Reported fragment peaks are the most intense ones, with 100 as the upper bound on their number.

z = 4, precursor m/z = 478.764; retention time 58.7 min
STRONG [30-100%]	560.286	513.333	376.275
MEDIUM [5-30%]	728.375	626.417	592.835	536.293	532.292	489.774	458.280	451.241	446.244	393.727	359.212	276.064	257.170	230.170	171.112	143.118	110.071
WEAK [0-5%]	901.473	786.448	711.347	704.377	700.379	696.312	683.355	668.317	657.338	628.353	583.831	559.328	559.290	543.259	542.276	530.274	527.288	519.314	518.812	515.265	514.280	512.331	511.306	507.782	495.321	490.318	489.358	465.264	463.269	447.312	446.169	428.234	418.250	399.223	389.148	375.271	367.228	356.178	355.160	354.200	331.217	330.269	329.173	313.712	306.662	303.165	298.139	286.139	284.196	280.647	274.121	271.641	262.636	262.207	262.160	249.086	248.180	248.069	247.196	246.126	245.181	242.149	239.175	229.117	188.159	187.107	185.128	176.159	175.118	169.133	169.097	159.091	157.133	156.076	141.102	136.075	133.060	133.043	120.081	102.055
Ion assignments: 376.275 is y1 | 513.333 is y2 | 257.170 is y2++ | 626.417 is y3 | 313.712 is y3++ | 786.448 is y4 | 393.727 is y4++ | 901.473 is y5 | 451.241 is y5++ | 507.782 is y6++ | 536.293 is y7++ | 592.835 is y8++ | 628.353 is y9++ | 359.212 is b1 | 446.244 is b2 | 560.286 is b3 | 657.338 is b4 | 728.375 is b5 | 495.321 is y2-H2O | 527.288 is y7-H2O++ | 583.831 is y8-H2O++ | 428.234 is b2-H2O | 542.276 is b3-H2O | 543.259 is b3-NH3 | 711.347 is b5-NH3 | 331.217 is a1 | 418.250 is a2 | 532.292 is a3 | 700.379 is a5 | 141.102 is PA-CO internal | 143.118 is LG-CO internal | 157.133 is AL-CO internal | 169.097 is PA internal | 171.112 is LG internal | 185.128 is AL internal | 229.117 is ID internal | 242.149 is ALG internal | 246.126 is C[+57.0215]L-CO internal | 248.069 is DC[+57.0215]-CO internal | 274.121 is C[+57.0215]L internal | 276.064 is DC[+57.0215] internal | 284.196 is LGI internal | 286.139 is GID internal | 389.148 is IDC[+57.0215] internal | 399.223 is LGID internal | 446.169 is GIDC[+57.0215] internal | 102.055 is Imm-E | 110.071 is Imm-H | 133.043 is Imm-C(cam) | 230.170 is intact tag
Peptide: [+229.1629]-ESNPALGIDC[+57.0215]LHK[+229.1629]
P(correct): 0.99
Could also be: none in contention
Calculated monoisotopic mass: 1911.0290 Da | Explained intensity: 79% | Protein match: T-complex protein 1 subunit epsilon (Cct5, P80316) | Organism: Mus musculus | Order not fixed by the main ion series: none

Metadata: In terms of species, the sample is from Mus musculus. Experimental condition: material: CD4+ T cell blasts; extract: streptavidin affinity purification; mixed: p110δ-AviTag vs control pull-down, unstimulated vs TCR-stimulated. The proteins underwent trypsin digestion. Precursors were fragmented using HCD; instrument: Q Exactive Plus.